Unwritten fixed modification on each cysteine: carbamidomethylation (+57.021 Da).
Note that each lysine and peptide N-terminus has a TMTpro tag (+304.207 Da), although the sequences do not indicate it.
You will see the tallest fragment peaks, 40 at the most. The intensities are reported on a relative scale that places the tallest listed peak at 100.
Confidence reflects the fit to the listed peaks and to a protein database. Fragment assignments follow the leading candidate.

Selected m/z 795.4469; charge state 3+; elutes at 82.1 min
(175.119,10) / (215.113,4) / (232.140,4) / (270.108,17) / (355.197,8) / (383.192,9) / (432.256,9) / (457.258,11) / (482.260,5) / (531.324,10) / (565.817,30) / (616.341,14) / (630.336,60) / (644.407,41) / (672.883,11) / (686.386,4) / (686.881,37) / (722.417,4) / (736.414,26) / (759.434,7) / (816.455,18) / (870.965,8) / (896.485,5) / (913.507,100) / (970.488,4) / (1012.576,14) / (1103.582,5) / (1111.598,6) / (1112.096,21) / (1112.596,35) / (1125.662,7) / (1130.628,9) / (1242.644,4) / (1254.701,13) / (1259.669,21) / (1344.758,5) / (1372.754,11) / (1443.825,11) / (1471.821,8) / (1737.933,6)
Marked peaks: y1 (175.12); y2 (232.14); y4 (432.26); y5 (531.32); y6 (644.41); y7 (759.43); y8 (816.46); y9 (913.51); y9++ (457.26); y10 (1012.58); y11 (1125.66); y12 (1254.70); y17 (1737.93); b7 (1130.63); b7++ (565.82); b8 (1259.67); b8++ (630.34); b9 (1372.75); b9++ (686.88); b10 (1471.82); b10++ (736.41); b13++ (870.97); y2-NH3 (215.11); y9-NH3 (896.49); b8-NH3 (1242.64); a9 (1344.76); a10 (1443.83); int. PGD (270.11); int. PGDI (383.19); int. PGDIV (482.26)
Hits: {"WRPIASDEIVPGDIVSIGR": "99%"}
Mods: only the fixed ones
Monoisotopic mass: 2383.3184 Da
Error: +0.2 ppm
Share of listed intensity explained: 82%
Species: Homo sapiens
Stretches of unproven order: W1-R2, P3-D7, S16-I17

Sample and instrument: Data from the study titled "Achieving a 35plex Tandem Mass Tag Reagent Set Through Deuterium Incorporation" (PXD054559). In terms of species, the sample is from Homo sapiens. The sample: material: cells. The proteins had been digested by trypsin. Fragmentation = HCD.